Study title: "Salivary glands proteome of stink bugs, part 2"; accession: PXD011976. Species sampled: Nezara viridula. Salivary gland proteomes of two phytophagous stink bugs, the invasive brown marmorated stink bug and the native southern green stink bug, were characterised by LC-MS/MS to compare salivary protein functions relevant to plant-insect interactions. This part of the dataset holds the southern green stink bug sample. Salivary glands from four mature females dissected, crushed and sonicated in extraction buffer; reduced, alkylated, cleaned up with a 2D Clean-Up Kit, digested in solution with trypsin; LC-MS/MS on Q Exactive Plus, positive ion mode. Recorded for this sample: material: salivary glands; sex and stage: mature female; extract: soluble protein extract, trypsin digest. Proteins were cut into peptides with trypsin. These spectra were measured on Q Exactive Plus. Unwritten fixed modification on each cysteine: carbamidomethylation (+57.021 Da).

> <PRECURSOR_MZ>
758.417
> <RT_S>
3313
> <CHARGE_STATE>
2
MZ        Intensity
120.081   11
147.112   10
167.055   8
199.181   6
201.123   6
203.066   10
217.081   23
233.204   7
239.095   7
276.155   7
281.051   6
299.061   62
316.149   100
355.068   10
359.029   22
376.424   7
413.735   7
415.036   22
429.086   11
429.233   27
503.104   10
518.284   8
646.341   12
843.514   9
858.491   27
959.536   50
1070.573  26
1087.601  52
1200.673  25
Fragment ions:
  316.149 b3
  1087.601 y9
  959.536 y8
  429.233 b4
  858.491 y7
  1070.573 y9-NH3
  1200.673 y10
  646.341 y5
  203.066 b2
  147.112 y1
  518.284 y4
  276.155 y2
  201.123 int TV
ID: SDLIQTVLQLEEK, probability 99%
Bond coverage: 9 of 12; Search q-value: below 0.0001; Precursor neutral mass: 1514.819 Da; Residues the ladder does not order: S1-D2, V7-L8, L10-E11